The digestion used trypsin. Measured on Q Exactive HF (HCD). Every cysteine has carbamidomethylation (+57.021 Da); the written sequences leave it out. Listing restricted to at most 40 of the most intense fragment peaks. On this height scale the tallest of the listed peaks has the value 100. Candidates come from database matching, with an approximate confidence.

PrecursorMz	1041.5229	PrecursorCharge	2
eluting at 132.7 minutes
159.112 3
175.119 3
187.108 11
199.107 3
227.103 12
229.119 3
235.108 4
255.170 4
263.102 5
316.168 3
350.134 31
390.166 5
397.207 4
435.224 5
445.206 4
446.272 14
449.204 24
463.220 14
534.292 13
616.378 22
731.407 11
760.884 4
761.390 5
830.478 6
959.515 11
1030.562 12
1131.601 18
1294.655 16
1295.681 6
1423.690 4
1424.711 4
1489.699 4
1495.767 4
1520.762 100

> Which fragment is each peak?
175.119 y1, 446.272 y4, 616.378 y6, 731.407 y7, 830.478 y8, 959.515 y9, 1030.562 y10, 1131.601 y11, 1294.655 y12, 1520.762 y14, 760.884 y14(2+), 187.108 b2, 449.204 b4, 316.168 b3-18, 159.112 a2, 199.107 internal PE-28, 227.103 internal PE, 229.119 internal DL, 235.108 internal SF, 263.102 internal FD, 350.134 internal SFD, 390.166 internal PEY, 463.220 internal SFDL, 761.390 y14(2+)+i

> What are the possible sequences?
VSFDLPEYTAEVDAVGTLR [0.99]

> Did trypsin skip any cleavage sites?
Zero missed sites.

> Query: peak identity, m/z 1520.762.
The ion at m/z 1520.762 is y14, corresponding to the last 14 residues (PEYTAEVDAVGTLR), charge 1+.